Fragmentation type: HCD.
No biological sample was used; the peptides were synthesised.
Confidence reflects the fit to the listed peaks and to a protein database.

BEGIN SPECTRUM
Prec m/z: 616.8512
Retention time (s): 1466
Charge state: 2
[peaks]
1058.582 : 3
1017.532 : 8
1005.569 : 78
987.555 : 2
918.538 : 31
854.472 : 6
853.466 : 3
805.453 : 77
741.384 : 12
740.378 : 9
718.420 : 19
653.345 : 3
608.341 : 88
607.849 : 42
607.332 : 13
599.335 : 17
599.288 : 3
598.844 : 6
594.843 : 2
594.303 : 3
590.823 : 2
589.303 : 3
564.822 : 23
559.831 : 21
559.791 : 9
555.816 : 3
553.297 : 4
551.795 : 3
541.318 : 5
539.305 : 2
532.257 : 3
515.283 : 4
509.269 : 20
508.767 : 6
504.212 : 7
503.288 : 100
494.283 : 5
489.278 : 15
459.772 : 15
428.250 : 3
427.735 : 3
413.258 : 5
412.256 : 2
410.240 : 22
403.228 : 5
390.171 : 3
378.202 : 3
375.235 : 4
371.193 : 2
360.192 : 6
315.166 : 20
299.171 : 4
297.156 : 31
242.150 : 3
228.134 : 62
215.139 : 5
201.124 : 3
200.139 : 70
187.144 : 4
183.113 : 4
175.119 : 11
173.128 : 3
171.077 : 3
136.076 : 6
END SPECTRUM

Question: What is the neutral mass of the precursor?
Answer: 1231.688 Da, i.e. (m/z − 1.00728) × 2.

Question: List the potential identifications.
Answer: NLSISTKNSLR
Confidence in the match: very high

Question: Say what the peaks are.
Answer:
503.288 → y9++
608.341 → parent-NH3++
1005.569 → y9+
805.453 → y7+
200.139 → a2+
228.134 → b2+
607.849 → parent-H2O++
297.156 → b3-H2O+
918.538 → y8+
410.240 → b4-H2O+
559.831 → y10++
315.166 → b3+
718.420 → y6+
459.772 → y8++
489.278 → y4+
175.119 → y1+
494.283 → y9-H2O++
403.228 → y7++
515.283 → b5+
375.235 → y3+
183.113 → LS-H2O internal
201.124 → LS internal
428.250 → b4+
1058.582 → b10+
173.128 → LS-CO internal
987.555 → y9-H2O+

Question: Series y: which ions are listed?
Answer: y1, y3, y4, y6, y7, y8, y9 and y10.